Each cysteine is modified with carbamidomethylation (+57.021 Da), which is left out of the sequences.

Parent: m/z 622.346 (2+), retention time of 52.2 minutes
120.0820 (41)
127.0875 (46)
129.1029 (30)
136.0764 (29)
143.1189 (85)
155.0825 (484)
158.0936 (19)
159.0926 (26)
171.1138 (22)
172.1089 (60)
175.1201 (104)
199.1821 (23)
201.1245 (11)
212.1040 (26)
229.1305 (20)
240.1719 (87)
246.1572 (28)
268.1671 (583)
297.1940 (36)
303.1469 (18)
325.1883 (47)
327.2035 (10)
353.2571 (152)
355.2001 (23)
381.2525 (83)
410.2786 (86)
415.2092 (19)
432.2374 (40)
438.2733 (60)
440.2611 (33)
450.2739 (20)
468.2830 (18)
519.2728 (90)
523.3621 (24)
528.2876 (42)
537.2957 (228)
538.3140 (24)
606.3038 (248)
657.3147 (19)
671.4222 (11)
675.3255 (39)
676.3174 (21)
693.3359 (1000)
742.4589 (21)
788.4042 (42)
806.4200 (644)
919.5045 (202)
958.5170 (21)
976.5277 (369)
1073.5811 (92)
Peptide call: GLPGLLSSSWAR
Assignment confidence: very strong
Modified residues: none
Formula: C56H90N16O16
Monoisotopic mass: 1242.6721 Da
Protein match: Uncharacterized protein KIAA2013 (KIAA2013, Q8IYS2)
Protein positions: 9-20
Protein's organism: Homo sapiens
Interpreted peaks:
127.0875 → internal PG-CO
143.1189 → a2
155.0825 → internal PG
158.0936 → y1-NH3
159.0926 → imm(W)
171.1138 → b2
175.1201 → y1
201.1245 → internal LS
229.1305 → y2-NH3
240.1719 → a3
246.1572 → y2
268.1671 → b3
297.1940 → a4
325.1883 → b4
381.2525 → internal LPGL
410.2786 → a5
415.2092 → y3-NH3
432.2374 → y3
438.2733 → b5
468.2830 → internal PGLLS
519.2728 → y4
528.2876 → y10-H2O^2
537.2957 → y10^2
606.3038 → y5
675.3255 → y6-H2O
693.3359 → y6
788.4042 → y7-H2O
806.4200 → y7
919.5045 → y8
958.5170 → y9-H2O
976.5277 → y9
1073.5811 → y10

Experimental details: The sample was taken from Homo sapiens. Digestion was done with trypsin. Spectra were acquired by HCD fragmentation.